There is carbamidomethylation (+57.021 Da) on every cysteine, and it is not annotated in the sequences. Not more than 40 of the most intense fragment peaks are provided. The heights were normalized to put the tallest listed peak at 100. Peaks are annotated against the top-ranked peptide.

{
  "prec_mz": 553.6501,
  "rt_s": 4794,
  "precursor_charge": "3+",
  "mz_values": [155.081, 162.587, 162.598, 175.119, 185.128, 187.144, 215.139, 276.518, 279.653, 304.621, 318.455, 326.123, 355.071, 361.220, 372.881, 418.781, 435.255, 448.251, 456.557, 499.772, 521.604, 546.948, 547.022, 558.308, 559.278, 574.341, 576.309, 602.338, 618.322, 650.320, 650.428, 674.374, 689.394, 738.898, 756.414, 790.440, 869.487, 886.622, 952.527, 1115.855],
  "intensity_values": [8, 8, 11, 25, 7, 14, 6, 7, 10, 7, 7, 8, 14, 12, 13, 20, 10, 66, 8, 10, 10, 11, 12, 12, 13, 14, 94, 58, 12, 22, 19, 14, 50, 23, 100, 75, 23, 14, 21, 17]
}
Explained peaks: 756.414 [b7], 576.309 [y5], 790.440 [y7], 448.251 [y4], 602.338 [b5], 689.394 [y6], 175.119 [y1], 952.527 [b9-H2O], 574.341 [a5], 187.144 [int. IT-CO], 559.278 [y5-NH3], 361.220 [y3], 279.653 [y5-H2O^2], 435.255 [b8^2], 155.081 [int. PG], 215.139 [int. IT]
Top candidate: AFRNIPGITLQSVSR
ID confidence: 99%
Formula: C73H123N23O21
Calculated mass: 1657.9264 Da
Mass error: +1.3 ppm
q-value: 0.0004
Neutral mass: 1657.928 Da
Residues whose order the peaks leave open: A1-I5, P6-G7, V13-S14

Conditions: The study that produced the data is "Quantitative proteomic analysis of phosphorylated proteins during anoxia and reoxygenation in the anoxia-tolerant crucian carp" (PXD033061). Sample origin: Carassius carassius. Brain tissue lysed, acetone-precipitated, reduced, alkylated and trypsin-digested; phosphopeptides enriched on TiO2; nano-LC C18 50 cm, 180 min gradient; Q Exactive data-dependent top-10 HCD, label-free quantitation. The sample: material: brain; extract: phosphopeptides (TiO2 enrichment). Proteolysis: trypsin. Spectrometer: Q Exactive.